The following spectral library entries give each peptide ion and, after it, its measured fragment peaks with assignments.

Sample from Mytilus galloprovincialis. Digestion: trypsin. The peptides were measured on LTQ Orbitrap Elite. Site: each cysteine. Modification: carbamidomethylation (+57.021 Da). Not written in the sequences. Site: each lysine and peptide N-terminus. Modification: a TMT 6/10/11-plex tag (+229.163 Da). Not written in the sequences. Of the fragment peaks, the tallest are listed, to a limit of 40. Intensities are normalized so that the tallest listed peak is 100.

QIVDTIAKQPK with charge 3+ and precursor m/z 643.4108
110.0709 4
173.1493 4
186.1528 4
187.1442 3
188.1595 6
204.1101 3
230.1701 72 whole tag
248.1810 6
251.2473 65
253.2414 100
255.2482 96
255.2605 73
257.2551 41
259.2619 38
259.2746 54
330.2334 13 a1
351.3112 4
358.2287 24 b1
376.2758 12 y1
401.2009 3 int. DTIA
405.2191 4
443.3159 3 a2
445.7862 29
471.3120 12 b2
473.3278 35 y2
570.3818 5 b3
583.3749 3 y3-H2O
584.3593 5 y3-NH3
601.3834 4 y3
646.4062 3
685.4083 20 b4
786.4546 12 b5
871.5408 3 a6
881.5198 3 b6-H2O
899.5403 5 b6
954.5178 5
970.5703 4 b7
1029.6703 3 y5
1221.7197 6
1300.7599 3
ID confidence: 0.99

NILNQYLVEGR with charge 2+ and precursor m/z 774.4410
136.0756 47 imm(Y)
158.0925 25 y1-NH3
175.1189 40 y1
186.1526 14
188.1593 13
215.1140 12 y2-NH3
230.1699 96 whole tag
232.1406 62 y2
243.1087 24 int. NQ
253.2413 82
253.2541 92
255.2481 91
255.2610 70
257.2548 76
259.2618 65
259.2744 45
261.2684 64
316.2179 29 a1
344.2130 100 b1
356.1924 14 int. LNQ
361.1832 12 y3
406.1721 24 int. NQY
429.3022 41 a2
457.2971 70 b2
519.2573 10 int. LNQY
570.3812 49 b3
573.3346 13 y5
684.4241 55 b4
736.3984 15 y6
784.4902 18 a5
812.4822 62 b5
947.5509 13 a6
975.5488 21 b6
978.5012 27 y8
1088.6224 12 b7
1091.5840 31 y9
1204.6683 12 y10
1389.7458 48
1392.7531 62
1547.8728 10 p
ID confidence: 0.99

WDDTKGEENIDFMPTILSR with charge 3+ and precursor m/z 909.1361
171.1133 10
175.1188 21 y1
181.0974 7
230.1698 67 whole tag
251.2472 43
253.2417 43
253.2541 100
255.2483 43
255.2604 35
257.2549 63
259.2618 49
259.2748 27
261.2684 79
376.2781 7
416.2482 7 b1
531.2768 17 b2
607.7301 7
646.3049 25 b3
669.3919 10 y6-NH3
686.4213 17 y6
817.4542 11 y7
866.3728 9
881.4325 10 b11++
964.5204 43 y8
1003.7953 7
1079.5516 17 y9
1087.6082 7
1090.0763 9
1307.6736 7
1391.7164 7
1427.6704 14
1495.1318 7
1540.1307 9
1601.7687 11
1618.7849 8
1621.7631 11 y14
1662.7996 9
1686.4104 8
1889.8673 10
1951.5660 10
ID confidence: 0.99

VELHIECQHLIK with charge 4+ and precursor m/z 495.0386
110.0711 100 imm(H)
133.0429 3 imm(C(cam))
178.0648 3
221.1033 4
223.1556 6 int. LH-CO
230.1704 54 whole tag
251.1501 5 int. LH
253.2417 15
253.2546 18
255.2485 23
255.2606 18
257.2551 22
259.2620 39
259.2740 28
261.2688 34
289.0966 3 int. CQ
290.0808 3 int. EC
301.2437 27 a1
329.2386 38 b1
347.2495 13
351.3111 3
376.2756 36 y1
403.1646 3 int. IEC
430.2869 8 a2
458.2808 45 b2
489.3597 46 y2
541.7988 3
543.3706 10 a3
571.3654 49 b3
602.4438 22 y3
640.2863 3
668.2818 6
680.4285 11 a4
708.4248 38 b4
739.5013 4 y4
821.5094 4 b5
950.5508 11 b6
1110.5808 4 b7
1127.6094 5
1231.7612 4
ID confidence: 0.99